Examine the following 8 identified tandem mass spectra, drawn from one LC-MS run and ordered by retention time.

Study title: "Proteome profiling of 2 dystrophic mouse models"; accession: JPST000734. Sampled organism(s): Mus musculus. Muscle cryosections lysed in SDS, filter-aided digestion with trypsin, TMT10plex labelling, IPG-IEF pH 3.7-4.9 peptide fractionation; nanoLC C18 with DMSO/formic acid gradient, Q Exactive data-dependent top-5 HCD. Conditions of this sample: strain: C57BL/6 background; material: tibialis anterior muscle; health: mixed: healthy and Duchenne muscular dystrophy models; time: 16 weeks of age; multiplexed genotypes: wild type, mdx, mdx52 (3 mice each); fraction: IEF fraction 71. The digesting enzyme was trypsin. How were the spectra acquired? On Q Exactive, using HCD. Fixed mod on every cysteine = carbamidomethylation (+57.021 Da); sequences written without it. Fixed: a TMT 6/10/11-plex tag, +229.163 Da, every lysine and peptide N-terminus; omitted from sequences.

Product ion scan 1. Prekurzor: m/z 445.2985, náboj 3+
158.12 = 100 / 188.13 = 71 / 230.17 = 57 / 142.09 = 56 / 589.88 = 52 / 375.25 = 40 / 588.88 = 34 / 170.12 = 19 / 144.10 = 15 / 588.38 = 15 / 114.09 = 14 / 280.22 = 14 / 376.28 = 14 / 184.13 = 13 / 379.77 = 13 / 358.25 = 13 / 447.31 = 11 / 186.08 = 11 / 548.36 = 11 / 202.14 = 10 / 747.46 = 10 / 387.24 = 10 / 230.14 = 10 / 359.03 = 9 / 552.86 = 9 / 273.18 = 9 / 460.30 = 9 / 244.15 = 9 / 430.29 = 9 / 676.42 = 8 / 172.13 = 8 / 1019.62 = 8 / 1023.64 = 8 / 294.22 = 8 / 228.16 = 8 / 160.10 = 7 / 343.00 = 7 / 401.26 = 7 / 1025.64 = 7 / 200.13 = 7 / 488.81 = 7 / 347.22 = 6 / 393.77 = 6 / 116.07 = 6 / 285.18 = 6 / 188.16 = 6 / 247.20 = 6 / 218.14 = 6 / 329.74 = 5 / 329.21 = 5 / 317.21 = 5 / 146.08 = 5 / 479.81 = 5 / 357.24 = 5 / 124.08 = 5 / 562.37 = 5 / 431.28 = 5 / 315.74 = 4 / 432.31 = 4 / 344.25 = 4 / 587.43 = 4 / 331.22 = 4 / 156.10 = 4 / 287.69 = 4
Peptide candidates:
  KAGATAK - 0.90
Modifications: only the fixed ones
Error: +2.9 ppm
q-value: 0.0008
From protein: Troponin T, fast skeletal muscle (Tnnt3, Q9QZ47)
Protein positions: 258-264
Species: Mus musculus
Ions assigned: 230.17 is tag ion, 376.28 is y1, 358.25 is b3 2+, 447.31 is y2, 548.36 is y3, 747.46 is y6, 676.42 is y5, 294.22 is b1 2+, 393.77 is b4 2+, 329.74 is b2 2+, 479.81 is b6 2+, 587.43 is b1

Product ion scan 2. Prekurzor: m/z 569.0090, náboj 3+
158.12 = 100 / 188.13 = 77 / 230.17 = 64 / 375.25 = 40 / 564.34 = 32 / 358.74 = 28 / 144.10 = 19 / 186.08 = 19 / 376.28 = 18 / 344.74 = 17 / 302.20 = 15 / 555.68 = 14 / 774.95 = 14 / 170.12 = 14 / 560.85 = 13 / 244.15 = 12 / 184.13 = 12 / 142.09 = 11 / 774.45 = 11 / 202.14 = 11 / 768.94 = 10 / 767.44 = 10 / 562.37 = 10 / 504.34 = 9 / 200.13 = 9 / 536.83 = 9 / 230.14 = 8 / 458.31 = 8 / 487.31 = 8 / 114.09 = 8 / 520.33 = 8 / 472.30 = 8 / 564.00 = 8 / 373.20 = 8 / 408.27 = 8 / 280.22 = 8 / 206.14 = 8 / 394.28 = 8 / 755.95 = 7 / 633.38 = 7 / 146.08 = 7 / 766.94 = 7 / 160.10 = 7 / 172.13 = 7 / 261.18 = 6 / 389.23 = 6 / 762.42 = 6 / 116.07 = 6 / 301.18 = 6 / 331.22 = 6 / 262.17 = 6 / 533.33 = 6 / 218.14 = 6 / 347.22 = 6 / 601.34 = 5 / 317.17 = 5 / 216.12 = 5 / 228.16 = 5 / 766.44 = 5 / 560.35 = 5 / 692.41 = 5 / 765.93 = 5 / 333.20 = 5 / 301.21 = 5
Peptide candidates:
  KEVQEEQK - 0.90
Modifications: only the fixed ones
Error: +1.5 ppm
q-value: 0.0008
From protein: NAD(P)H dehydrogenase [quinone] 1 (Nqo1, Q64669)
Protein positions: 241-248
Species: Mus musculus
Ions assigned: 230.17 is tag ion, 358.74 is b2 2+, 376.28 is y1, 504.34 is y2, 536.83 is b5 2+, 487.31 is y2-NH3, 472.30 is b4 2+, 373.20 is y4-NH3 2+, 408.27 is b3 2+, 633.38 is y3, 762.42 is y4, 601.34 is b6 2+

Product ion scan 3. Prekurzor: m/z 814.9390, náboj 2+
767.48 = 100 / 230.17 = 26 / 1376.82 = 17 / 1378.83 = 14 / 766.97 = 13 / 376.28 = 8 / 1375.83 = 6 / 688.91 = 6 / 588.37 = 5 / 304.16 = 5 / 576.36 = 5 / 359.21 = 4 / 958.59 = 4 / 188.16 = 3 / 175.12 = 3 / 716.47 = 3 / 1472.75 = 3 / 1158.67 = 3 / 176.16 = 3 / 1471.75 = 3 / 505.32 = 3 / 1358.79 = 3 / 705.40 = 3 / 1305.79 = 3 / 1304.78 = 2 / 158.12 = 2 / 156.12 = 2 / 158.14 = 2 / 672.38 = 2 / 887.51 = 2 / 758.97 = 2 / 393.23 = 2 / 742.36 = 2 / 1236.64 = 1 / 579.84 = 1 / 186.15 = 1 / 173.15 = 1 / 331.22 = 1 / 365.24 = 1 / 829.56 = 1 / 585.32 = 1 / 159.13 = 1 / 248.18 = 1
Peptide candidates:
  YGYEKPEER - 0.90
Modifications: only the fixed ones
Error: +1.4 ppm
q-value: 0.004
From protein: Ubiquitin-conjugating enzyme E2 G1 (Ube2g1, P62254)
Protein positions: 102-110
Species: Mus musculus
Ions assigned: 230.17 is tag ion, 304.16 is y2, 175.12 is y1, 887.51 is y5, 393.23 is b1, 742.36 is b4, 1236.64 is y8, 365.24 is a1, 585.32 is a3

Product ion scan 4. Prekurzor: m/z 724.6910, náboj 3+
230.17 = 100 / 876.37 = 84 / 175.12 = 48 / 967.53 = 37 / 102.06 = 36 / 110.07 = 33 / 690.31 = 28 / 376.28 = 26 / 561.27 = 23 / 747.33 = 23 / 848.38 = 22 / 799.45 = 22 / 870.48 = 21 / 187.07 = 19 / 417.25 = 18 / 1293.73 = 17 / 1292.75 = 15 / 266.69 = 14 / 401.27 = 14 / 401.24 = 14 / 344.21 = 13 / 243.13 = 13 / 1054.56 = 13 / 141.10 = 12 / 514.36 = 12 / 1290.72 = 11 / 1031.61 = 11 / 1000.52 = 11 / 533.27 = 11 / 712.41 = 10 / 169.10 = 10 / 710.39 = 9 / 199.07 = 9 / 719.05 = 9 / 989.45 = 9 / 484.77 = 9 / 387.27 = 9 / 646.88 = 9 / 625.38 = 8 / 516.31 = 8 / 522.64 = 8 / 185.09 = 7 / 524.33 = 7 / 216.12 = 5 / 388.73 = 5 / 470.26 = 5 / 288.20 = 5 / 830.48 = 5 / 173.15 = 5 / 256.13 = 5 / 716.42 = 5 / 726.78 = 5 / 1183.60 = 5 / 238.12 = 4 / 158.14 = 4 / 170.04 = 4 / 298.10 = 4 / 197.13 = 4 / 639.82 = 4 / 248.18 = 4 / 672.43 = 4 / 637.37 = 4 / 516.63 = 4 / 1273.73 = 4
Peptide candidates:
  NGCEGEIESPASSTHVLR - 0.99
Modifications: only the fixed ones
Error: +1.5 ppm
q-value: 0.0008
From protein: Integrin beta-5 (Itgb5, O70309)
Protein positions: 73-90
Species: Mus musculus
Ions assigned: 230.17 is tag ion, 876.37 is b6, 175.12 is y1, 967.53 is y9, 102.06 is E immonium, 110.07 is H immonium, 690.31 is b4, 561.27 is b3, 747.33 is b5, 848.38 is a6, 799.45 is y7, 870.48 is y8, 187.07 is int(EG), 401.24 is b2, 344.21 is b1, 243.13 is int(EI), 1054.56 is y10, 141.10 is int(PA-CO), 533.27 is a3, 712.41 is y6, 169.10 is int(PA), 989.45 is b7, 387.27 is y3, 625.38 is y5, 185.09 is int(SP), 524.33 is y4, 288.20 is y2, 256.13 is int(SPA), 1183.60 is y11, 238.12 is int(SPA-H2O)

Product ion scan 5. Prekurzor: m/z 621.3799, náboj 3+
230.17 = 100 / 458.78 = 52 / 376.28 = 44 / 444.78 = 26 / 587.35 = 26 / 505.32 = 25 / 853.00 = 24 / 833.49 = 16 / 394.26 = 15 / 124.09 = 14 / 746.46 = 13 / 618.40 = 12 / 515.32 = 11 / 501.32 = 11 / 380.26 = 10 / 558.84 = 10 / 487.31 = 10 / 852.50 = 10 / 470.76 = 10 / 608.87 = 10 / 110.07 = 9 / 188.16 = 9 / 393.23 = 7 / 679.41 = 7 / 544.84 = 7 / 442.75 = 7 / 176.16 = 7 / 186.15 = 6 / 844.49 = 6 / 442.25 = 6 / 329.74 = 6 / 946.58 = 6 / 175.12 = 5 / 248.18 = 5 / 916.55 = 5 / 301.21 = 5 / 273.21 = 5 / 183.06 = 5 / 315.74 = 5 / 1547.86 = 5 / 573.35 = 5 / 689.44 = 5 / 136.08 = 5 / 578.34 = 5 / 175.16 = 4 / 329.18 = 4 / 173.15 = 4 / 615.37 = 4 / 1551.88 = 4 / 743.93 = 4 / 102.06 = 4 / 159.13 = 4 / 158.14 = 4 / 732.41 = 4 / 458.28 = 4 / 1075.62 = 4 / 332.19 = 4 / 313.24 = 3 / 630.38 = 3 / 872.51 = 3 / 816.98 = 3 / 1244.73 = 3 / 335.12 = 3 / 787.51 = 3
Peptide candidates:
  AKEELSGALEK - 0.99
Modifications: only the fixed ones
Error: +2.7 ppm
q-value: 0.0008
From protein: TATA element modulatory factor (Tmf1, B9EKI3)
Protein positions: 690-700
Species: Mus musculus
Ions assigned: 230.17 is tag ion, 458.78 is b4 2+, 376.28 is y1, 587.35 is b7 2+, 505.32 is y2, 833.49 is y6, 394.26 is b3 2+, 746.46 is y5, 618.40 is y3, 515.32 is b5 2+, 558.84 is b6 2+, 487.31 is y2-H2O, 679.41 is b9 2+, 329.74 is b2 2+, 946.58 is y7, 916.55 is b4, 301.21 is b1, 273.21 is a1, 689.44 is y4, 578.34 is b7-H2O 2+, 329.18 is int(LSGA), 615.37 is precursor-H2O 3+, 743.93 is b10 2+, 102.06 is E immonium, 1075.62 is y8, 1244.73 is b8, 787.51 is b3

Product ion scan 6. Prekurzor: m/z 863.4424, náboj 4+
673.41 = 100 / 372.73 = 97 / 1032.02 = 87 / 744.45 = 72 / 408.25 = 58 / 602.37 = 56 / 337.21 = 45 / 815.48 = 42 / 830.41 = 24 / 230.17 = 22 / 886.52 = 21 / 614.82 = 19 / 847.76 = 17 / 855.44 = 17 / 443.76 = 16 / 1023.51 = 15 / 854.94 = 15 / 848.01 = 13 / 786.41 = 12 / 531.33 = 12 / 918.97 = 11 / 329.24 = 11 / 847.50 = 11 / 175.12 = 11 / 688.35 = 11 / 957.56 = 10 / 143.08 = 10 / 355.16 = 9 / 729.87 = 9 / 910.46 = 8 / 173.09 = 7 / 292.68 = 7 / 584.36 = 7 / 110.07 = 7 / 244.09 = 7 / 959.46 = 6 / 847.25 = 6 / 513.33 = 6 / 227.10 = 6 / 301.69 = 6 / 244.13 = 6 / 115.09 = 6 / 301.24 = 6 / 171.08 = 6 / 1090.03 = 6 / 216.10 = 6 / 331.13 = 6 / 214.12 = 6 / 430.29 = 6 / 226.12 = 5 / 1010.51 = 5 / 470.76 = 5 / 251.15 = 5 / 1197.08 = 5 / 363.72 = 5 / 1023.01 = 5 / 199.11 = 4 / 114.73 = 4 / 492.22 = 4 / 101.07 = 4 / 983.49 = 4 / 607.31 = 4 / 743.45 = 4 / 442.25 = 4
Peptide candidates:
  VTTAAAAAATSQDPEQHLTELREPASGTNQR - 0.99
Modifications: only the fixed ones
Error: +1.9 ppm
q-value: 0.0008
From protein: COP9 signalosome complex subunit 7a (Cops7a, Q9CZ04)
Protein positions: 222-252
Species: Mus musculus
Ions assigned: 673.41 is b5, 1032.02 is y18 2+, 744.45 is b6, 602.37 is b4, 815.48 is b7, 830.41 is y8, 230.17 is tag ion, 886.52 is b8, 614.82 is y11 2+, 855.44 is y15 2+ isotope, 1023.51 is y18-NH3 2+, 854.94 is y15 2+, 786.41 is y14 2+, 531.33 is b3, 918.97 is y16 2+, 329.24 is b1, 175.12 is y1, 688.35 is y18 3+, 957.56 is b9, 143.08 is int(AA), 355.16 is int(PEQ), 729.87 is y13 2+, 910.46 is y16-NH3 2+, 173.09 is int(TA), 584.36 is b4-H2O, 110.07 is H immonium, 244.09 is int(QD), 959.46 is y9, 513.33 is b3-H2O, 227.10 is int(PE), 244.13 is int(TAA), 115.09 is int(AA-CO), 301.24 is a1, 216.10 is int(SQ), 331.13 is int(SQD), 214.12 is int(AAA), 430.29 is b2, 226.12 is int(TAA-H2O), 251.15 is int(HL), 1197.08 is y21 2+, 1023.01 is y18-H2O 2+, 199.11 is int(PE-CO), 492.22 is int(PEQH), 101.07 is Q immonium, 983.49 is y17 2+

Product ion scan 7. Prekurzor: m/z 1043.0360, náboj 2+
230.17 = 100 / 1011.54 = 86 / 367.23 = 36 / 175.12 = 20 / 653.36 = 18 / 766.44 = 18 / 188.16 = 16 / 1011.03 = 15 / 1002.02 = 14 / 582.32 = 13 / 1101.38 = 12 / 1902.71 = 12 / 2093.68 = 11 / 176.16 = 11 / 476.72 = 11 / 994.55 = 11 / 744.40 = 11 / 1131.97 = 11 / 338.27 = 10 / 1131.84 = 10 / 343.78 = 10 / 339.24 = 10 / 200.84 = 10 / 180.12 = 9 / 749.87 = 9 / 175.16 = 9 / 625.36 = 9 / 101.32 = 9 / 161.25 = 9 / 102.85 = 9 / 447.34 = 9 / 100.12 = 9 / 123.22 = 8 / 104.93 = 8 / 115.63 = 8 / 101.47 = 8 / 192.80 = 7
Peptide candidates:
  HSQALVEM[Oxidation]AEQLEQAR - 0.90
Modifications: oxidation on M8
Error: +2.4 ppm
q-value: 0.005
From protein: Myosin-14 (Myh14, Q6URW6)
Protein positions: 1222-1237
Species: Mus musculus
Ions assigned: 230.17 is tag ion, 367.23 is b1, 175.12 is y1, 653.36 is b4, 766.44 is b5, 1011.03 is precursor-CH4SO 2+, 582.32 is b3, 994.55 is b7, 744.40 is y6, 339.24 is a1, 625.36 is a4

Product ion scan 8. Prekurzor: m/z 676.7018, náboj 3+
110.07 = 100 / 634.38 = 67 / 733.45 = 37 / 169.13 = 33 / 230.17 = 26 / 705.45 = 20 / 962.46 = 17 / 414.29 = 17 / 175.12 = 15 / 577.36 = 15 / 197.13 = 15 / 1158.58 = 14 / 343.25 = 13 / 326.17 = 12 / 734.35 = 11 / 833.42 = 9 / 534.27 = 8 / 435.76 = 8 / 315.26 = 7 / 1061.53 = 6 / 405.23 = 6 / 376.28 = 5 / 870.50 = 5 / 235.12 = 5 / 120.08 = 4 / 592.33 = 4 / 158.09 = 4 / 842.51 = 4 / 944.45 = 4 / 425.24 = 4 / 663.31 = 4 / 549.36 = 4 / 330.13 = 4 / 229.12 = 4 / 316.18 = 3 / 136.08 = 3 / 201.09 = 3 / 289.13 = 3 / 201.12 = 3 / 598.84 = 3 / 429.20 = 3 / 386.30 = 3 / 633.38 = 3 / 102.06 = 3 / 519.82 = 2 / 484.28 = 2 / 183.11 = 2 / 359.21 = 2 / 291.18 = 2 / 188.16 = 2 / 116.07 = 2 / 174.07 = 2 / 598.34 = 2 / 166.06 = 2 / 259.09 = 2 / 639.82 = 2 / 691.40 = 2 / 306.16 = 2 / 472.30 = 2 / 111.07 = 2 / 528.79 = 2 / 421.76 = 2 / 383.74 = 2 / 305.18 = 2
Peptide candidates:
  LAYGVHPVEVAEEVMR - 0.99
Modifications: only the fixed ones
Error: +6.1 ppm
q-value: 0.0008
From protein: Dehydrogenase/reductase SDR family member 7C (Dhrs7c, Q8CHS7)
Protein positions: 248-263
Species: Mus musculus
Ions assigned: 110.07 is H immonium, 634.38 is b4, 733.45 is b5, 169.13 is int(PV-CO), 230.17 is tag ion, 705.45 is a5, 962.46 is y8, 414.29 is b2, 175.12 is y1, 577.36 is b3, 197.13 is int(PV), 1158.58 is y10, 343.25 is b1, 326.17 is int(PVE), 734.35 is y6, 833.42 is y7, 534.27 is y4, 435.76 is b6 2+, 315.26 is a1, 1061.53 is y9, 405.23 is y3, 870.50 is b6, 235.12 is int(HP), 158.09 is y1-NH3, 842.51 is a6, 944.45 is y8-H2O, 425.24 is int(PVEV), 663.31 is y5, 549.36 is a3, 330.13 is int(AEE), 229.12 is int(VE), 136.08 is Y immonium, 201.09 is int(AE), 289.13 is y2-NH3, 201.12 is int(VE-CO), 598.84 is b9 2+ isotope, 429.20 is int(EVAE), 386.30 is a2, 102.06 is E immonium, 484.28 is b7 2+, 598.34 is b9 2+, 259.09 is int(EE), 306.16 is y2